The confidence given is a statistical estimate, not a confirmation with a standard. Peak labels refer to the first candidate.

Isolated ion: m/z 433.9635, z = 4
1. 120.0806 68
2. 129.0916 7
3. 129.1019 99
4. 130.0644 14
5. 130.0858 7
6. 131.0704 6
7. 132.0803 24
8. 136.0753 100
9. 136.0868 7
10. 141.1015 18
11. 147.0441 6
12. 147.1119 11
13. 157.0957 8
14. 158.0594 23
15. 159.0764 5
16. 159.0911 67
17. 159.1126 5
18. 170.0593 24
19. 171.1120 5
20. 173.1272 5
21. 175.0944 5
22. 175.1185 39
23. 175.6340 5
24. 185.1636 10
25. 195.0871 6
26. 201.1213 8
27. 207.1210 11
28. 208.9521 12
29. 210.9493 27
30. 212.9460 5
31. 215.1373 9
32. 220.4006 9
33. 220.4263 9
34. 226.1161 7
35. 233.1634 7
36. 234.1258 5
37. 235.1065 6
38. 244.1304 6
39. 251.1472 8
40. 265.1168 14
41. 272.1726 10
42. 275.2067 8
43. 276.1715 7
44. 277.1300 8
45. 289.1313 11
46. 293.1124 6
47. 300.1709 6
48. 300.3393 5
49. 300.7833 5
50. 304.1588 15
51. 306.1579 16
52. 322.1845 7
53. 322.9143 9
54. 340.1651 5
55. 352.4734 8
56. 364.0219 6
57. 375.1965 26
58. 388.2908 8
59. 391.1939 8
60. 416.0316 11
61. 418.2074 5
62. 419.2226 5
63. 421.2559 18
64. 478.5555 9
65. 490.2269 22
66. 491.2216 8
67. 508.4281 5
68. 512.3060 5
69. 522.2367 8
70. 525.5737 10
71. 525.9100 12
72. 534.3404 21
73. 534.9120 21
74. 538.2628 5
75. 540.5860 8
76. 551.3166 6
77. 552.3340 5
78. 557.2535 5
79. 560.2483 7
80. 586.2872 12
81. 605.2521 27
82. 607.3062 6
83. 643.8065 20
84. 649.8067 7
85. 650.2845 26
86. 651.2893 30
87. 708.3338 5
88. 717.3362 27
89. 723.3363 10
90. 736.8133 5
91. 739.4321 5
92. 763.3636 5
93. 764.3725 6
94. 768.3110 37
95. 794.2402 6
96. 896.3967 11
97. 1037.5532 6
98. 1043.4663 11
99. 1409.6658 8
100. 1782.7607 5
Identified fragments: y1 (175.1185), y2 (304.1588), y3 (375.1965), y4 (490.2269), y5 (605.2521), y6 (768.3110), y7 (896.3967), y8 (1043.4663), y8++ (522.2367), y9++ (586.2872), y9+++ (391.1939), y10++ (643.8065), y11++ (717.3362), y11+++ (478.5555), y12+++ (540.5860), b2 (300.1709), b6++ (419.2226), y11-H2O++ (708.3338), a2 (272.1726), internal FDKF (538.2628), imm(F) (120.0806), imm(Y) (136.0753), imm(W) (159.0911)
Sequence: IWFDKFKYDDAER, probability 99%
Modifications: none
Calculated monoisotopic mass: 1731.8257 Da
Explained intensity: 40%
Bond coverage: 12 of 12
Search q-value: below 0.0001
Residues the ladder does not order: none

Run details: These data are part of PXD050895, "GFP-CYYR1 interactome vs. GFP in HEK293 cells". This sample is of Homo sapiens origin. The sample: strain: HEK293; material: cell lysate; extract: GFP-Trap affinity pull-down. Digestion was done with trypsin. Note that the data were acquired on Q Exactive HF-X with HCD fragmentation.